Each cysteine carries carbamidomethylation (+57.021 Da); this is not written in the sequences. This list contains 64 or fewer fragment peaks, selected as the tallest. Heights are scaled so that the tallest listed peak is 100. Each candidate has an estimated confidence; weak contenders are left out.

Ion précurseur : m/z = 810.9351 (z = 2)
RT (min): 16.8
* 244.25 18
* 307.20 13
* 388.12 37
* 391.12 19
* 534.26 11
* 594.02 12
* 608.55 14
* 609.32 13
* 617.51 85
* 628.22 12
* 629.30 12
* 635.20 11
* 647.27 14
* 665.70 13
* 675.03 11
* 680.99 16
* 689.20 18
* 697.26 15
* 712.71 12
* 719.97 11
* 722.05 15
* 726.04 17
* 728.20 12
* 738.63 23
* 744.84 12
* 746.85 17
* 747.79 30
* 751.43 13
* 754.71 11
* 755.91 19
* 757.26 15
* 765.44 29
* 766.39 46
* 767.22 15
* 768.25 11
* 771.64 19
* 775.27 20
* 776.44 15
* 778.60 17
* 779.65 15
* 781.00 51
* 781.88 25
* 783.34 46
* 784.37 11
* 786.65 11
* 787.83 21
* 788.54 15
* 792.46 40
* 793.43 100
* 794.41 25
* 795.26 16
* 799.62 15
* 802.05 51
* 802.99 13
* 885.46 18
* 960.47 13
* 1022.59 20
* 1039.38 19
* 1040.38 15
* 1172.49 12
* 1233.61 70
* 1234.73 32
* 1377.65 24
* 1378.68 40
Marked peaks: 244.25 y2+, 885.46 y8+, 1022.59 y9+, 1233.61 y11+, 617.51 y11++, 675.03 y12++, 388.12 b4+, 1039.38 b9+, 1377.65 b13+, 802.05 p-H2O++, 1040.38 b9+ 13C, 1234.73 y11+ 13C
Sequence: SGKDPNHFRPAGLPK (0.99)
Molecular formula: C72H113N23O20
Calculated monoisotopic mass: 1619.8532 Da
Precursor error: +1.5 ppm
Explained intensity: 28%
Backbone bonds with an ion: 6 of 14
Source protein: Serum amyloid A-3 protein (Saa3, P04918)
Protein positions: 106-120
Species: Mus musculus
Residues the ladder does not order: S1-K3, P5-N6, F8-R9, P10-L13, P14-K15

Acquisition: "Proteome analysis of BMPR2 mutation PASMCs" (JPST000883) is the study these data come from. Species: Mus musculus. Sample conditions: material: pulmonary artery smooth muscle cells; treatment: hypoxia. The protease here was trypsin. Instrument for these spectra: Orbitrap Fusion ETD. Fragments were measured at unit resolution, so match them within 0.5 m/z.